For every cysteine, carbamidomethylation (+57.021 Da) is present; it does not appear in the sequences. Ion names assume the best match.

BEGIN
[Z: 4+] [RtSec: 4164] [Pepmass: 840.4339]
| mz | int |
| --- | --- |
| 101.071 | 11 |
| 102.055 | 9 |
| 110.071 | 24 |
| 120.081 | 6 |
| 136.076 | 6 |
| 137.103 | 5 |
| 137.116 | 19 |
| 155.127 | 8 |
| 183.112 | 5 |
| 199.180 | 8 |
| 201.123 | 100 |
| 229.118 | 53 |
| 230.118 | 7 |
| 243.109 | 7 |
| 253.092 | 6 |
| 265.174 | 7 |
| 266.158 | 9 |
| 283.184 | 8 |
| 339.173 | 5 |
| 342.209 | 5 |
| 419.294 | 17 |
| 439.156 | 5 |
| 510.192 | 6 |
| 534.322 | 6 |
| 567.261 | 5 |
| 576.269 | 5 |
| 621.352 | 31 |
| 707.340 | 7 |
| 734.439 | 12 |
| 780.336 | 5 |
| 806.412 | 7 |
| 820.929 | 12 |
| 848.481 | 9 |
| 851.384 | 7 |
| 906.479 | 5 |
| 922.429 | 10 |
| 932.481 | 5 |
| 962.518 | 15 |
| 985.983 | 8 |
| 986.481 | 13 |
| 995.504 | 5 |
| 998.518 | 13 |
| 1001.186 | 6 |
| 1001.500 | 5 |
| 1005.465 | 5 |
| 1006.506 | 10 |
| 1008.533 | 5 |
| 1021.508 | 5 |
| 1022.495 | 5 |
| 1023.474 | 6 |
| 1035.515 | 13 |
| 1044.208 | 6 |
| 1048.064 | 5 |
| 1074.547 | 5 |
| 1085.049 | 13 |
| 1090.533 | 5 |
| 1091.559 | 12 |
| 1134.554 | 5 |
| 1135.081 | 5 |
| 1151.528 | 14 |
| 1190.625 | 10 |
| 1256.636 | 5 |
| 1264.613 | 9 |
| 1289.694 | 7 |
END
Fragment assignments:
155.127  y1 +K(+8.01)
283.184  y2 +Q
419.294  y3 +K(+8.01)
534.322  y4 +D
621.352  y5 +S
734.439  y6 +L
848.481  y7 +N
962.518  y8 +N
1091.559  y9 +E
1190.625  y10 +V
1289.694  y11 +V
820.929  y14^2 +HDV
998.518  y17^2 +NQL
1048.064  y18^2 +V
1006.506  y27^3
1044.208  y28^3 +I
229.118  b2 +DL
851.384  b8
922.429  b9 +A
1023.474  b10 +T
1151.528  b11 +Q
576.269  b11^2
1264.613  b12 +L
985.983  b18^2
1035.515  b19^2 +V
1085.049  b20^2 +V
137.116  y1-H2O
265.174  y2-H2O
266.158  y2-NH3
1074.547  y9-NH3
1005.465  b10-H2O
567.261  b11-H2O^2
201.123  a2
243.109  int NQ
253.092  int HD
339.173  int SDK(+8.01)
439.156  int DEGH
101.071  Q immonium
102.055  E immonium
110.071  H immonium
986.481  b18^2 13C
Sequence: DLIDEGHAATQLVNQLHDVVVENNLSDK(+8.01)QK(+8.01)
Estimated probability: 99%
Modified residues: a heavy SILAC label on K28 and a heavy SILAC label on K30 | Formula: C130[13C]12H232N38[15N]4O51 | Calculated mass: 3357.7136 Da | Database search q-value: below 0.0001 | Protein match: Replication factor C subunit 4 (RFC4, P35249) | Taxon: Homo sapiens | Precursor neutral mass: 3357.706 Da | Residues whose order the peaks leave open: D1-L2, D4-A8, N14-L16, H17-D18

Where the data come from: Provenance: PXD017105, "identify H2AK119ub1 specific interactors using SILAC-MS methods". The material is from Homo sapiens. The sample: strain: HEK293T; material: nuclear extract pull-down; extract: mononucleosome pull-down, in-gel digest; bait: H2AK119ub1 mononucleosome and unmodified H2A mononucleosome mixed. The protein sample was treated with trypsin for digestion. The measurements used Q Exactive as the mass spectrometer and HCD for fragmentation.